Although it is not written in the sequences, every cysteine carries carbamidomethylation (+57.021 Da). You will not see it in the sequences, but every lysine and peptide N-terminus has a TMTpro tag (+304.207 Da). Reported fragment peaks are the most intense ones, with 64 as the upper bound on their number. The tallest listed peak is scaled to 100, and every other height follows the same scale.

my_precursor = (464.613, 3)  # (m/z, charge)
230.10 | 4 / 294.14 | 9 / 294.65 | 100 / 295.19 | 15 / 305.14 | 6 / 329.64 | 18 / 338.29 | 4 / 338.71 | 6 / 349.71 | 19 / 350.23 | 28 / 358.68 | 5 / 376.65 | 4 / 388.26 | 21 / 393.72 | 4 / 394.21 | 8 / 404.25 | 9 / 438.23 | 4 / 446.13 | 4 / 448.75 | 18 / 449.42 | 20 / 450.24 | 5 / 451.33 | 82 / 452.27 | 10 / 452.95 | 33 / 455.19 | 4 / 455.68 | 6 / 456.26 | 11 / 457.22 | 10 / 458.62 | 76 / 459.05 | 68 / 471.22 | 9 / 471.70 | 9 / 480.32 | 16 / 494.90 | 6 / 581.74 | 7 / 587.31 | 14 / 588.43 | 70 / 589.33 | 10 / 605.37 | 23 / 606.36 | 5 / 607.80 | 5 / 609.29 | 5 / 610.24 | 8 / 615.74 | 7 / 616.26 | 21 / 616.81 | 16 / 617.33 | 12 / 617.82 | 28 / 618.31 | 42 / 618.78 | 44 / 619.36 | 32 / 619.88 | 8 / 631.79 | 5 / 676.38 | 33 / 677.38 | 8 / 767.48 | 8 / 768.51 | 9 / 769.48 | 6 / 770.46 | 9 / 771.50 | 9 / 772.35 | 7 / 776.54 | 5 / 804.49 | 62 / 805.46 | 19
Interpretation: VGGSAQHK, 0.99
Modifications: only the fixed ones
Molecular formula: C48[13C]14H104N14[15N]4O17
Monoisotopic mass: 1390.8178 Da
Matched intensity: 39%
Backbone bonds with an ion: 5 of 7
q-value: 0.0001
Protein match: ATP synthase subunit alpha (atpA, A0ABY3WLA3)
Precursor neutral mass: 1390.817 Da
Identified fragments:
y(1)	451.33
precursor-H2O+++	458.62
y(2)	588.43
b(6)	804.49
b(5)	676.38
b(4)	605.37
b(6) M+1	805.46
b(4)-H2O	587.31
y(1) M+1	452.27
y(2) M+1	589.33
y(4)-NH3	770.46
b(7)++	471.22
b(1)	404.25
b(4)-H2O++	294.14
b(5) M+1	677.38
y(7)++	494.90
b(5)++	338.71
y(3)++	358.68
b(4) M+1	606.36

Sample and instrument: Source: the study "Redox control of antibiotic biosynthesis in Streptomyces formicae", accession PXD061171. The sample is from Streptomyces formicae. Experimental condition: material: whole-cell biomass; medium: SFM agar; time: 5 days growth. Digestion: trypsin. Note that the data were acquired on Orbitrap Eclipse with CID fragmentation. Expect fragment mass errors of up to 0.5 m/z.